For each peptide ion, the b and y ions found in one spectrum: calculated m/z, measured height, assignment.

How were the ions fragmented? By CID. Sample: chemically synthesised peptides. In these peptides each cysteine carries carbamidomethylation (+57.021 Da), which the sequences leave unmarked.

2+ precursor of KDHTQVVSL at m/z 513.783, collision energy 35
219.134 40 y2
244.129 2 b2
318.202 7 y3
355.185 7 b6^2+
381.188 11 b3
404.719 39 b7^2+
417.271 7 y4
448.235 100 b8^2+
482.236 11 b4
545.329 3 y5
610.294 9 b5
646.377 3 y6
709.363 25 b6
783.436 3 y7
808.431 77 b7
895.463 6 b8
898.463 10 y8

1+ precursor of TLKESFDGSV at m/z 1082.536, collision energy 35
343.234 2 b3
472.277 27 b4
524.235 3 y5
559.309 14 b5
611.267 3 y6
706.377 24 b6
740.310 9 y7
821.404 100 b7
868.405 61 y8
878.425 13 b8
965.457 68 b9
981.489 4 y9

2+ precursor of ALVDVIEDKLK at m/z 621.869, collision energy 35
185.128 7 b2
260.197 8 y2
284.197 7 b3
373.226 11 y6^2+
388.292 22 y3
399.224 31 b4
422.761 12 y7^2+
480.274 23 y8^2+
492.274 4 b9^2+
498.292 22 b5
503.319 21 y4
529.808 100 y9^2+
548.816 10 b10^2+
586.350 37 y10^2+
611.376 11 b6
632.361 27 y5
740.419 9 b7
745.445 92 y6
844.514 46 y7
855.446 16 b8
959.541 77 y8
983.541 9 b9
1058.609 36 y9
1096.625 23 b10

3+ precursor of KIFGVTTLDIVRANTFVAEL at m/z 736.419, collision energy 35
261.145 3 y2
332.182 6 y3
389.255 1 b3
431.250 5 y4
545.345 2 b5
560.311 1 y10^2+
578.318 3 y5
594.355 2 b11^2+
672.406 9 b12^2+
674.367 2 y12^2+
679.366 4 y6
707.924 8 b13^2+
747.440 1 b7
764.946 7 b14^2+
793.409 2 y7
815.470 14 b15^2+
864.446 1 y8
881.491 2 y16^2+
889.004 45 b16^2+
910.002 2 y17^2+
938.538 100 b17^2+
974.057 64 b18^2+
975.551 15 b9
983.536 7 y18^2+
1020.547 1 y9
1038.578 57 b19^2+
1040.078 12 y19^2+

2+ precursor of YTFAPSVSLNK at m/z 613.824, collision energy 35
261.156 1 y2
265.118 13 b2
372.716 10 y7^2+
374.240 1 y3
412.187 9 b3
461.272 7 y4
481.769 8 y9^2+
483.224 31 b4
532.293 1 y10^2+
560.340 2 y5
647.372 3 y6
744.425 100 y7
766.377 3 b7
815.462 23 y8
962.531 52 y9
966.493 2 b9
1063.578 2 y10
1080.536 1 b10